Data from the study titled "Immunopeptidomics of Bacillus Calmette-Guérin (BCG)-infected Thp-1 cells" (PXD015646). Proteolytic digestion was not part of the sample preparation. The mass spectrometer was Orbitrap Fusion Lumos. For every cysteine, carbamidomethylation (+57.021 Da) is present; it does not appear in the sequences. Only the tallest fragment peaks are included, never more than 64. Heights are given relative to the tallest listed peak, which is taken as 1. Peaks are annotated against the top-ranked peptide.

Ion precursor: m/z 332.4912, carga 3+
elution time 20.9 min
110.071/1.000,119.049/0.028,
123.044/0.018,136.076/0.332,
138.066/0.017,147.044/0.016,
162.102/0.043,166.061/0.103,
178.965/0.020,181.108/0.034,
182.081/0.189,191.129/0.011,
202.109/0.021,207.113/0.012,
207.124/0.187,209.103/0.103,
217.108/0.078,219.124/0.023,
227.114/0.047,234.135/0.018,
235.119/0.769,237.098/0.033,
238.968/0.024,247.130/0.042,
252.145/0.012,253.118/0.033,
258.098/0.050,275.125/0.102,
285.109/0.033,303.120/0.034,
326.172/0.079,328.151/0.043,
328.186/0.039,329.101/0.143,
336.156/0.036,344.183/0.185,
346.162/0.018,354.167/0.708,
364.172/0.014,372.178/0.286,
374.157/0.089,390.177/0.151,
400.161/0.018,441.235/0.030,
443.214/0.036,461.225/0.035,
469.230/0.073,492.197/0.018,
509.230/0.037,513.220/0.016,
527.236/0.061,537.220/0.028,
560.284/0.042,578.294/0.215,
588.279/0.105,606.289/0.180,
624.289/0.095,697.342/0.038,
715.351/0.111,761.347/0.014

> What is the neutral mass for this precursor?
Evaluating 3 × (m/z − 1.00728) gives 994.452 Da.

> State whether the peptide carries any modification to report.
Nope.

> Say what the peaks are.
{"y1": 182.081, "y2": 253.118, "y3": 390.177, "y4": 527.236, "y5": 624.289, "y6": 761.347, "b2": 235.119, "b3": 372.178, "b4": 469.230, "b5": 606.289, "b2-H2O": 217.108, "b3-H2O": 354.167, "b5-H2O": 588.279, "a2": 207.124, "a3": 344.183, "a4": 441.235, "a5": 578.294, "internal HA-CO": 181.108, "internal HA": 209.103, "internal HH-CO": 247.130, "internal HH": 275.125, "internal HHA": 346.162, "internal PHHA": 443.214, "imm H": 110.071, "imm Y": 136.076}

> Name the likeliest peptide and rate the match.
1) HPHPHHAY | very strong, 99%

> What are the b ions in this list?
b2, b3, b4 and b5.

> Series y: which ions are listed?
y1, y2, y3, y4, y5 and y6.

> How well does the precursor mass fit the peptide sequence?
Computed m/z 332.4913, giving -0.4 ppm error.